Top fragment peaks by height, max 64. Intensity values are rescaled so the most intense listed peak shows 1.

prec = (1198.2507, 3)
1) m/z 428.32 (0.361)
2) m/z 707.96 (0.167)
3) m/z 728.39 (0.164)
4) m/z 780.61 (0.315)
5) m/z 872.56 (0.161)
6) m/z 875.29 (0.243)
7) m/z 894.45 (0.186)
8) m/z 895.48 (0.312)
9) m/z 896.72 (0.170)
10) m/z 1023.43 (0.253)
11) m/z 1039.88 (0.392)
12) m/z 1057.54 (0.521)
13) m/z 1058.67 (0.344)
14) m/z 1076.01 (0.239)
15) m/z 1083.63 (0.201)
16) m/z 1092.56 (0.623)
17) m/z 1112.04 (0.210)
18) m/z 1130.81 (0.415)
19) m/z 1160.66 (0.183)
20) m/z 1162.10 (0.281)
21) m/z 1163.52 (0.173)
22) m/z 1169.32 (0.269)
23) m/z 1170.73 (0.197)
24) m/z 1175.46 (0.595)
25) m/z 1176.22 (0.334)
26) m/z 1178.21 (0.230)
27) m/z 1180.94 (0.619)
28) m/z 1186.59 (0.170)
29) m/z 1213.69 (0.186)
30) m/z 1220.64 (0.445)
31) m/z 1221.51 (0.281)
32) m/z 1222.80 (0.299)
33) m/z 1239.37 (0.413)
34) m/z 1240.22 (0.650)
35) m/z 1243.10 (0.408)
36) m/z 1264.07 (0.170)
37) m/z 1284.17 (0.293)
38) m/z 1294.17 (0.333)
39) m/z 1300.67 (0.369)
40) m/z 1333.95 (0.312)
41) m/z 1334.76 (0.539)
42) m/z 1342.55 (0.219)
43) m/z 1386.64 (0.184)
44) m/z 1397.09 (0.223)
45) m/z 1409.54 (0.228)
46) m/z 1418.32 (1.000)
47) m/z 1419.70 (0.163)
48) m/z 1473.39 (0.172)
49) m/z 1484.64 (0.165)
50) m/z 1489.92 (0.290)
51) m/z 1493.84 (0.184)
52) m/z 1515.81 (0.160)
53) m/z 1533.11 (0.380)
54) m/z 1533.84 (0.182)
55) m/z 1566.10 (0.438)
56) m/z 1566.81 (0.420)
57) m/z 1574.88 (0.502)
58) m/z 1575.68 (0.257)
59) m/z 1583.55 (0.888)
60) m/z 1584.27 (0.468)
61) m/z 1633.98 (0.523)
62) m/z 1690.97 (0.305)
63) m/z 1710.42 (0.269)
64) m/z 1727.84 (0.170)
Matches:
1. LTITTTQDEIENRPDTTSSGVLYYDSTYPGVR (0.90)
Monoisotopic mass: 3591.7217 Da
Precursor mass error: +2.4 ppm
Intensity explained: 28%
Backbone bonds with an ion: 10 of 31
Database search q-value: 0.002
Organism: Acanthamoeba castellanii
Precursor neutral mass: 3591.730 Da
Specificity: one end was not made by the enzyme
Order not fixed by the main ion series: T2-I10, E11-R13, P14-D15, T16-S19, G20-V21, D25-Y28, P29-R32
Peak annotations: y4 (428.32), y8 (894.45), y19++ (1039.88), y9 (1057.54), y9 isotope (1058.67), b21++ (1130.81), y31+++ (1160.66), b22-H2O++ (1178.21), y10 (1220.64), y10 isotope (1221.51), y22++ (1239.37), y11 (1333.95), b12-NH3 (1342.55), y13 (1489.92), b13 (1515.81), b28++ (1583.55), b15 (1727.84)

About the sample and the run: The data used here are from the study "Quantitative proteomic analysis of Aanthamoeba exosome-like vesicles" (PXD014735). Source organism: Acanthamoeba castellanii. Conditions of this sample: strain: ATCC 30010; material: extracellular vesicles from culture supernatant; medium: PYG medium (proteose peptone yeast extract glucose); extract: exosome-like vesicle protein, trypsin digest, desalted. Peptides were generated by digestion with trypsin. The instrument in this experiment was LTQ Orbitrap; ions were fragmented by CID. Fragment m/z values are accurate only to about 0.5.